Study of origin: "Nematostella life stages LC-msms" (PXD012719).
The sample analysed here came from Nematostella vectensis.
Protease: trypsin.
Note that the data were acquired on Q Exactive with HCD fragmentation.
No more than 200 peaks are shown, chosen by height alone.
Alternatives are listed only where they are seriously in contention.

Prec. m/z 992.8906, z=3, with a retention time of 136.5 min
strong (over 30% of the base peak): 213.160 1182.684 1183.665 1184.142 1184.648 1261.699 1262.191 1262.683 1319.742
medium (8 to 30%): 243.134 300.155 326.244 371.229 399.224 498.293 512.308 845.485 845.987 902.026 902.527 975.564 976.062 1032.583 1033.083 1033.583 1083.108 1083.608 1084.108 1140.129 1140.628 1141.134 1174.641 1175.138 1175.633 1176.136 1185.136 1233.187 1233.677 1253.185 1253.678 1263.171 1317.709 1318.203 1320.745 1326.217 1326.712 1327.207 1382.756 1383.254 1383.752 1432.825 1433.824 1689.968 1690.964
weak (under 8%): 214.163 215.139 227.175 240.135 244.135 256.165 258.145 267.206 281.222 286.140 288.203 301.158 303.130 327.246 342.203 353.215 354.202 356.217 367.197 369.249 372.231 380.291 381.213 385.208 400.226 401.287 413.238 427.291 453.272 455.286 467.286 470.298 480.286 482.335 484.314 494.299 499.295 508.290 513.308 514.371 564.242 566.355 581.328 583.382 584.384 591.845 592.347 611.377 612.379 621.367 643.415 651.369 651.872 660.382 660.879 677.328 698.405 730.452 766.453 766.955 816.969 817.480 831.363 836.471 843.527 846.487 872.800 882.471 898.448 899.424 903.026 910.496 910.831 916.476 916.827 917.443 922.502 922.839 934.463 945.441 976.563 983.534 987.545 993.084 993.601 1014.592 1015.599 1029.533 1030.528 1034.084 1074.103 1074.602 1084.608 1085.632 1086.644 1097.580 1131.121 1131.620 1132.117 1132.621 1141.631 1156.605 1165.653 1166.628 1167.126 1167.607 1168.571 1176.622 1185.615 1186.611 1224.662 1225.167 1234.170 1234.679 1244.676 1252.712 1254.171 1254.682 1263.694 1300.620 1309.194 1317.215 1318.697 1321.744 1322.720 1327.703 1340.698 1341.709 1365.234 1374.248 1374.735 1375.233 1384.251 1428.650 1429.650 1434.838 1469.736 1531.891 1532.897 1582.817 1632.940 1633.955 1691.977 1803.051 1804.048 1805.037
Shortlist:
1. VILEGVSNTNFLGTVIHPAGNISELLLR	confident
PTMs: none | Protein: Staphylococcal nuclease domain-containing protein 1 (NEMVEDRAFT_v1g183195, A7RXU0) | Order not shown by the fragments: V1-I2, G20-N21, L27-R28
Identified fragments:
y2	288.203
y3	401.287
y4	514.371
y5	643.415
y6	730.452
y7	843.527
y9	1014.592
y10	1085.632
y11	1182.684
y11²⁺	591.845
y12	1319.742
y12²⁺	660.382
y13	1432.825
y14	1531.891
y14²⁺	766.453
y15	1632.940
y15²⁺	816.969
y16	1689.968
y16²⁺	845.485
y17	1803.051
y17²⁺	902.026
y18²⁺	975.564
y19²⁺	1032.583
y20²⁺	1083.108
y21²⁺	1140.129
y23²⁺	1233.187
y24²⁺	1261.699
y25²⁺	1326.217
y26²⁺	1382.756
b2	213.160
b3	326.244
b4	455.286
b5	512.308
b6	611.377
b7	698.405
y11-NH3	1165.653
y12-H2O²⁺	651.369
y16-H2O²⁺	836.471
y20-H2O²⁺	1074.103
y20-NH3²⁺	1074.602
y21-H2O²⁺	1131.121
y21-NH3²⁺	1131.620
y22-H2O²⁺	1174.641
y22-NH3²⁺	1175.138
y23-NH3²⁺	1224.662
y24-NH3²⁺	1253.185
y25-H2O²⁺	1317.215
y25-NH3²⁺	1317.709
y26-NH3²⁺	1374.248
b5-H2O	494.299
b11-H2O	1156.605
a4	427.291
a5	484.314
a6	583.382
int(LE-CO)	215.139
int(IL)	227.175
int(GTV-H2O)	240.135
int(LE)	243.134
int(GTV)	258.145
int(EGV)	286.140
int(LEG)	300.155
int(SNT)	303.130
int(ILE)	356.217
int(LGTV)	371.229
int(LEGV)	399.224
int(ILEG)	413.238
b2 M+1	214.163
int(LE) M+1	244.135
int(LEG) M+1	301.158
b3 M+1	327.246
int(LGTV) M+1	372.231
int(LEGV) M+1	400.226
b5 M+1	513.308
a6 M+1	584.384
y11²⁺ M+1	592.347
b6 M+1	612.379
y12-H2O²⁺ M+1	651.872
y12²⁺ M+1	660.879
y14²⁺ M+1	766.955
y16²⁺ M+1	845.987
y16²⁺ M+2	846.487
y17²⁺ M+1	902.527
y17²⁺ M+2	903.026
y18²⁺ M+1	976.062
y18²⁺ M+2	976.563
y9 M+1	1015.599
y19²⁺ M+1	1033.083
y19²⁺ M+2	1033.583
y19²⁺ M+3	1034.084
y20²⁺ M+1	1083.608
y20²⁺ M+2	1084.108
y20²⁺ M+3	1084.608
y10 M+1	1086.644
y21-NH3²⁺ M+1	1132.117
y21-NH3²⁺ M+2	1132.621
y21²⁺ M+1	1140.628
y21²⁺ M+2	1141.134
y21²⁺ M+3	1141.631
y22-NH3²⁺ M+1	1175.633
y22-NH3²⁺ M+2	1176.136
y23-NH3²⁺ M+1	1225.167
y24-NH3²⁺ M+1	1253.678
y24-NH3²⁺ M+2	1254.171
y24-NH3²⁺ M+3	1254.682
y24²⁺ M+1	1262.191
y24²⁺ M+2	1262.683
y25-NH3²⁺ M+1	1318.203
y25-NH3²⁺ M+2	1318.697
y12 M+1	1320.745
y12 M+2	1321.744
y25²⁺ M+1	1326.712
y25²⁺ M+2	1327.207
y25²⁺ M+3	1327.703
y26²⁺ M+1	1383.254
y26²⁺ M+2	1383.752
y26²⁺ M+3	1384.251
y13 M+1	1433.824
y13 M+2	1434.838
y14 M+1	1532.897
y15 M+1	1633.955
y16 M+1	1690.964
y16 M+2	1691.977
y17 M+1	1804.048
y17 M+2	1805.037